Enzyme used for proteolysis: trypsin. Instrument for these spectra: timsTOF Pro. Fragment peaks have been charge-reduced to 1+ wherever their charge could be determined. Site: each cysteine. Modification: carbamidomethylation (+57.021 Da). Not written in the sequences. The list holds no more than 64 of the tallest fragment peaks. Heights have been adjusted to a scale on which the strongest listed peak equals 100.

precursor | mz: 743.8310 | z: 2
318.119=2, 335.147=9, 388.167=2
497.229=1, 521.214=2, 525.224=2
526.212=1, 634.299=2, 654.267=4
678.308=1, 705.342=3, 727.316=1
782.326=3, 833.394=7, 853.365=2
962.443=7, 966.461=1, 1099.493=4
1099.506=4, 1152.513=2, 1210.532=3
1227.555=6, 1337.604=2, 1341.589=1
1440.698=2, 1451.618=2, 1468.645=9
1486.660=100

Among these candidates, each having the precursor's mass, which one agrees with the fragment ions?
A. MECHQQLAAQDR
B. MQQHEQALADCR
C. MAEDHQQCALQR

Option B, MQQHEQALADCR.

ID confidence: secure, 99%
Assigned peaks:
y2-NH3	318.119
y2	335.147
b3	388.167
a4	497.229
y4	521.214
b4	525.224
y5	634.299
b5	654.267
y11 2+	678.308
y6	705.342
b6	782.326
y7	833.394
b7	853.365
y8	962.443
y9	1099.493
b10	1152.513
y10-NH3	1210.532
y10	1227.555
y11-H2O	1337.604
p	1486.660